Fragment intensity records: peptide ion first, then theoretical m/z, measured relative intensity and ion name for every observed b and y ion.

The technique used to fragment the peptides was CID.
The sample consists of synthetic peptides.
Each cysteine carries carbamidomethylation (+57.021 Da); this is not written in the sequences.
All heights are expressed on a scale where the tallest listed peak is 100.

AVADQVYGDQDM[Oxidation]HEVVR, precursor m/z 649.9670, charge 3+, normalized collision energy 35
187.132	1	y3(2+)
242.150	3	b3
274.187	1	y2
357.177	4	b4
373.256	1	y3
393.700	2	y6(2+)
451.213	2	y7(2+)
485.235	6	b5
502.298	1	y4
515.243	4	y8(2+)
572.756	10	y9(2+)
584.304	17	b6
601.267	39	y10(2+)
639.357	2	y5
682.799	100	y11(2+)
723.801	1	b13(2+)
732.333	42	y12(2+)
747.367	7	b7
786.393	1	y6
788.323	8	b14(2+)
796.362	23	y13(2+)
804.389	2	b8
837.857	2	b15(2+)
853.876	52	y14(2+)
887.391	2	b16(2+)
901.420	1	y7
919.416	2	b9
938.928	1	y16(2+)
1029.478	1	y8
1047.474	1	b10
1144.505	1	y9
1162.501	1	b11
1201.527	1	y10
1364.590	1	y11
1446.595	1	b13

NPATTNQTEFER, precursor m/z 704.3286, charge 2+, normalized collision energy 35
212.103	8	b2
283.140	11	b3
304.162	9	y2
384.188	14	b4
405.193	1	y6(2+)
451.230	35	y3
462.215	1	y7(2+)
485.235	4	b5
512.738	4	y8(2+)
563.262	6	y9(2+)
580.273	26	y4
598.781	25	y10(2+)
599.278	25	b6
647.307	100	y11(2+)
681.320	47	y5
727.337	9	b7
809.379	21	y6
828.385	4	b8
923.422	56	y7
957.427	13	b9
1024.469	68	y8
1104.496	5	b10
1125.517	84	y9
1196.554	14	y10
1233.538	6	b11
1293.607	1	y11

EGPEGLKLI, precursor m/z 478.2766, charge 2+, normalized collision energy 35
132.102	1	y1
187.071	1	b2
245.186	38	y2
284.124	13	b3
356.187	2	b7(2+)
373.281	100	y3
385.245	80	y7(2+)
412.729	40	b8(2+)
413.167	40	b4
413.755	7	y8(2+)
470.188	11	b5
486.365	9	y4
543.386	63	y5
583.272	17	b6
672.429	3	y6
711.367	21	b7
769.482	5	y7
824.451	35	b8
826.503	1	y8

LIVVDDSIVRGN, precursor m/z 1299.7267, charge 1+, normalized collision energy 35
425.312	1	b4
540.339	2	b5
558.336	3	y5
645.368	100	y6
655.366	2	b6
742.398	11	b7
760.395	79	y7
855.482	4	b8
875.422	4	y8
954.551	3	b9
974.490	3	y9
1073.559	4	y10
1110.652	44	b10
1167.673	30	b11
1186.643	5	y11

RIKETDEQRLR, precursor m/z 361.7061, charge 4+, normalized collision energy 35
133.434	1	b3(3+)
135.600	1	b2(2+)
144.605	1	y2(2+)
175.119	6	y1
176.448	1	b4(3+)
199.647	1	b3(2+)
210.131	1	b5(3+)
222.656	5	y3(2+)
234.473	1	y5(3+)
248.473	1	b6(3+)
264.169	13	b4(2+)
270.192	18	b2
286.685	100	y4(2+)
288.203	4	y2
306.498	2	y7(3+)
314.692	3	b5(2+)
334.173	3	b8(3+)
349.512	2	y8(3+)
351.206	39	y5(2+)
372.206	10	b6(2+)
386.207	8	b9(3+)
392.211	2	y9(3+)
398.287	17	b3
408.720	21	y6(2+)
423.902	4	b10(3+)
429.905	3	y10(3+)
436.727	10	b7(2+)
444.304	1	y3
459.244	51	y7(2+)
500.757	1	b8(2+)
523.765	26	y8(2+)
527.330	2	b4
572.363	1	y4
578.807	1	b9(2+)
587.812	2	y9(2+)
628.378	1	b5
635.349	1	b10(2+)
644.354	1	y10(2+)
701.405	1	y5
743.405	1	b6
816.432	1	y6
872.447	1	b7